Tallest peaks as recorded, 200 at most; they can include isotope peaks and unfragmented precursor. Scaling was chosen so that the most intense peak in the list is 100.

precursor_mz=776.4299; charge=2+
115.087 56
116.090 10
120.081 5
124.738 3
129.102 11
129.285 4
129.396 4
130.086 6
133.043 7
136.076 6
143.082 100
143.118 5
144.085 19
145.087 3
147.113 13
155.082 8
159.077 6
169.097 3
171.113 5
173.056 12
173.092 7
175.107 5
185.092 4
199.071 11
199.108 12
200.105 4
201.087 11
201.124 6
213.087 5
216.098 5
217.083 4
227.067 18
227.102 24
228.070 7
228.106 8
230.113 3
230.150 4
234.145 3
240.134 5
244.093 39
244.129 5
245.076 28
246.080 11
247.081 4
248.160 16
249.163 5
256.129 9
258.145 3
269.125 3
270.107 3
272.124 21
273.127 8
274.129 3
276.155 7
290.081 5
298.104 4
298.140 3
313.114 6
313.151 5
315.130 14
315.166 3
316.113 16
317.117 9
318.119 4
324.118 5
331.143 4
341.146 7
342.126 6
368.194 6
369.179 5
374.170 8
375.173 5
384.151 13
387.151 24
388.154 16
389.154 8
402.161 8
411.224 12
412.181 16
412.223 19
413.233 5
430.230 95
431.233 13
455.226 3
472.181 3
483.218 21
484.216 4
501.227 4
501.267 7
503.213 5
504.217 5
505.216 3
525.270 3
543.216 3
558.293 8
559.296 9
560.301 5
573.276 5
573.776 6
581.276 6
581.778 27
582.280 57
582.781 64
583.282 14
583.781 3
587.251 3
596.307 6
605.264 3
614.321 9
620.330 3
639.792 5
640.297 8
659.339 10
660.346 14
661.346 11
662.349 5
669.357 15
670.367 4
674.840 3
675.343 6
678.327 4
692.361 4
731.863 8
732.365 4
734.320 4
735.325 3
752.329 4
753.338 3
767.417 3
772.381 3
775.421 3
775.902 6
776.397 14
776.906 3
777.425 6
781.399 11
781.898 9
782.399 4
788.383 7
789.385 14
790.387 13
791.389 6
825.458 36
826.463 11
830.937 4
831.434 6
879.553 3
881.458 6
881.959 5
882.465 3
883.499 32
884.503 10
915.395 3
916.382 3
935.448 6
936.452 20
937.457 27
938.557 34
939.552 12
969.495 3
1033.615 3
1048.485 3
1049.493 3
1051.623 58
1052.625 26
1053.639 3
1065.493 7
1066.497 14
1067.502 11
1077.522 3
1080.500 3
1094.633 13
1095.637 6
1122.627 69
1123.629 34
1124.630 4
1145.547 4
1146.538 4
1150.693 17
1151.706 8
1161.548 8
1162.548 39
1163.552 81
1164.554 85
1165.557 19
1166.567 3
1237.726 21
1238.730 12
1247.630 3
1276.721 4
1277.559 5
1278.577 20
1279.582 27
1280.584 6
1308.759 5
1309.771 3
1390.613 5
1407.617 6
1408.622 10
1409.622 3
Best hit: DGAASVLIRPAAPGTGV 99%
Error: +2.3 ppm | Bond coverage: 12 of 16 | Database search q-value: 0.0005 | Precursor neutral mass: 1550.845 Da | Termini: one end was not made by the enzyme | Stretches of unproven order: D1-G2, P10-A11, P13-G14, G16-V17
Fragment matches: 173.056 (b2), 175.107 (y2), 200.105 (int GAA), 216.098 (a3), 230.113 (int AAS), 240.134 (int PAA), 244.093 (b3), 256.129 (int PGT), 258.145 (y3-H2O), 276.155 (y3), 313.151 (int PGTG), 315.130 (b4), 315.166 (y4-H2O), 374.170 (a5), 384.151 (b5-H2O), 402.161 (b5), 412.223 (y5-H2O), 413.233 (y9^2), 430.230 (y5), 431.233 (y5 isotope), 483.218 (b6-H2O), 501.227 (b6), 501.267 (y6), 596.307 (b7-H2O), 614.321 (b7), 669.357 (y8), 767.417 (parent-H2O^2), 825.458 (y9), 826.463 (y9 isotope), 883.499 (b9), 884.503 (b9 isotope), 1033.615 (y11-H2O), 1051.623 (y11), 1052.625 (y11 isotope), 1094.633 (a12), 1095.637 (a12 isotope), 1122.627 (b12), 1123.629 (b12 isotope), 1124.630 (b12 2nd isotope), 1150.693 (y12), 1151.706 (y12 isotope), 1237.726 (y13), 1238.730 (y13 isotope), 1308.759 (y14), 1309.771 (y14 isotope)

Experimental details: The sample: organism: Synechococcus; treatment: cyanophage infection. The protein sample was treated with trypsin for digestion. Instrument = Q Exactive; fragmentation = HCD.